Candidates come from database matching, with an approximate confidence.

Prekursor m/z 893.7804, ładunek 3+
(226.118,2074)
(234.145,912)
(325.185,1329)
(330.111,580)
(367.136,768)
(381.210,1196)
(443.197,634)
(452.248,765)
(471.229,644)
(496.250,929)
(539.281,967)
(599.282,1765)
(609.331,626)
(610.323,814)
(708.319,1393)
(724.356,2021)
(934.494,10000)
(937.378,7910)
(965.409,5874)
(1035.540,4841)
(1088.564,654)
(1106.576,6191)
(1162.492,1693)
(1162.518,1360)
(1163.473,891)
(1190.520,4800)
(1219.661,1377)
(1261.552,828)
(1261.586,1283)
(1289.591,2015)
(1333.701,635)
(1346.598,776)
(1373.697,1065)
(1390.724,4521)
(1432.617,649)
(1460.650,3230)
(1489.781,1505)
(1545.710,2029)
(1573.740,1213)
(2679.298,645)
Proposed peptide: M(+15.99)D(-18.01)IIQHGGDPQVGNLATPINASAFSK
Match confidence: leaning, 80%
Alternative assignments: M(+15.99)DIIQHGGD(-18.01)PQVGNLATPINASAFSK - doubtful, 5%
The doubt is over which residue is modified.
From protein: Photosystem I reaction center subunit XI (psaL, Q54753); Residues: 1-26
Annotated peaks for the leading candidate: 934.494 -> y9 | 1106.576 -> y11 | 965.409 -> b9 | 1035.540 -> y10 | 1190.520 -> b11 | 1390.724 -> y14 | 1460.650 -> b14 | 226.118 -> internal PQ | 724.356 -> y7 | 1289.591 -> b12 | 599.282 -> b5 | 1489.781 -> y15 | 1219.661 -> y12 | 1162.518 -> a11 | 325.185 -> internal PQV | 1261.586 -> a12 | 1573.740 -> b15 | 381.210 -> y3 | 1373.697 -> y14-NH3 | 539.281 -> y5 | 496.250 -> internal PQVGN | 234.145 -> y2 | 610.323 -> y6 | 1346.598 -> b13 | 367.136 -> internal HGGD | 452.248 -> y4 | 1088.564 -> y11-H2O | 2679.298 -> precursor | 471.229 -> b4 | 1333.701 -> y13 | 609.331 -> internal PQVGNL

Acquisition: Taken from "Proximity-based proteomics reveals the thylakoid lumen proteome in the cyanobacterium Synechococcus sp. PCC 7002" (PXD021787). Organisms in this study: Synechococcus sp. and Picosynechococcus sp. PCC 7002. Sample details: strain: PCC 7002; material: cells; medium: A+ medium, 37 °C, continuous light; treatment: biotin-phenol 2.5 mM 30 min then H2O2 10 mM 1 min (APEX2 labelling); extract: streptavidin enrichment of biotinylated proteins, on-bead trypsin digest. Cleaved with trypsin. Measured on Q Exactive HF-X. These are deconvoluted peaks, so an ion of higher charge, the precursor included, can appear at its 1+ m/z.